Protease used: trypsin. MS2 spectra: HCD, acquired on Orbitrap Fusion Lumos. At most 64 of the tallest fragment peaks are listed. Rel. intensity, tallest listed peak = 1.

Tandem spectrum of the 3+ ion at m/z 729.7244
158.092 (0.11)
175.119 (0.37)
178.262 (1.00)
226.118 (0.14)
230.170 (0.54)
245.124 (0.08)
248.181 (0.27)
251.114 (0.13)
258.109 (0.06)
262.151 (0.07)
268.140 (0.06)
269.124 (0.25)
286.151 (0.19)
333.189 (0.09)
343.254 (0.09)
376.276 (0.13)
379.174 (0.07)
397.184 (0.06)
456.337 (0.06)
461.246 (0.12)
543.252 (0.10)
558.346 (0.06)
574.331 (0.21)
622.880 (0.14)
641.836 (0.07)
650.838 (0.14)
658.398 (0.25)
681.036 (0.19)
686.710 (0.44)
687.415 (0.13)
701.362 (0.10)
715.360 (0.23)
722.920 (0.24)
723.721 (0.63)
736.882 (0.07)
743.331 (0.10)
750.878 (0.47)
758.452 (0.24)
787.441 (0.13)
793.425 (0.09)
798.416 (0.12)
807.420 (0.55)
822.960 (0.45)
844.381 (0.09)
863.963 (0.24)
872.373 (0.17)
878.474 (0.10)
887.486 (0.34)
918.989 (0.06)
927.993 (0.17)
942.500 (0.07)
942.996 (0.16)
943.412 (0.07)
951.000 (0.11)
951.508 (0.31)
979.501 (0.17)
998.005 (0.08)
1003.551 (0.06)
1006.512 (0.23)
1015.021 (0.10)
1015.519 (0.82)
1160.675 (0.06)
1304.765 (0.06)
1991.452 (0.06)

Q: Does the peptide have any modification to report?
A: Yes, the following: a TMT 6/10/11-plex tag on K9.

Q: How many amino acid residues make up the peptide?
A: Number of residues: 17.

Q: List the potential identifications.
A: ERQEAEEAK(tmt)EALLQASR
Certainty: firm
Lower-ranked matches: none close

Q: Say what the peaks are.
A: 158.09 [y1-NH3+], 175.12 [y1+], 230.17 [cleaved tag], 245.12 [y2-NH3+], 258.11 [internal QE], 262.15 [y2+], 268.14 [b2-H2O+], 269.12 [b2-NH3+], 286.15 [b2+], 333.19 [y3+], 397.18 [b3-NH3+], 461.25 [y4+], 543.25 [b4+], 558.35 [internal EAK(tmt)], 574.33 [y5+], 622.88 [y9++], 641.84 [b9-H2O++], 650.84 [b9++], 658.40 [y10++], 686.71 [y16+++], 687.42 [y6+], 715.36 [b10++], 722.92 [y11++], 723.72 [prec-H2O+++], 743.33 [b6+], 750.88 [b11++], 758.45 [y7+], 787.44 [y12++], 798.42 [b12-H2O++], 807.42 [b12++], 822.96 [y13++], 844.38 [a7+], 863.96 [b13++], 872.37 [b7+], 878.47 [y14-H2O++], 887.49 [y8+], 918.99 [b14-H2O++], 927.99 [b14++], 942.50 [y15-H2O++], 943.00 [y15-NH3++], 943.41 [b8+], 951.51 [y15++]